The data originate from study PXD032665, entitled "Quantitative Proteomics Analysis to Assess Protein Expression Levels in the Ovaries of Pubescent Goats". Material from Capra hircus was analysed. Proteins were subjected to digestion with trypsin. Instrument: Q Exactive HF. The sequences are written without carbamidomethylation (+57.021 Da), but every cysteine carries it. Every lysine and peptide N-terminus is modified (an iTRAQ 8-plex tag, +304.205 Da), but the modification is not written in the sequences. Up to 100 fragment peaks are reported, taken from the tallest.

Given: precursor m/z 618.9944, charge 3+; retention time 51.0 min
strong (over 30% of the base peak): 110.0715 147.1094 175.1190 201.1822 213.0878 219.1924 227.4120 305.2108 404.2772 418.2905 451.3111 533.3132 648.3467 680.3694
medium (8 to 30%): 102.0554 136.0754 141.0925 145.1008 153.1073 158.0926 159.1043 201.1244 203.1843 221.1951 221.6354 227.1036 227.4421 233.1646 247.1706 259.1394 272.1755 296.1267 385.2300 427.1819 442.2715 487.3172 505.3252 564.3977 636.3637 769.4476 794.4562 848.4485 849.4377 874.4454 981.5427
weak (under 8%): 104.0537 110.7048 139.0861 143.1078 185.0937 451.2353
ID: VEDPESTLFGSITR (90%)
PTMs: only the fixed ones
Calculated mass: 1853.9678 Da
Precursor mass error: -3.4 ppm
Precursor neutral mass: 1853.961 Da
Peak assignments:
- 648.3467: b3
- 680.3694: y6
- 533.3132: b2
- 305.2108: tag ion
- 404.2772: b1
- 175.1190: y1
- 505.3252: a2
- 981.5427: y9
- 102.0554: Imm-E
- 874.4454: b5
- 158.0926: y1-NH3
- 259.1394: y2-NH3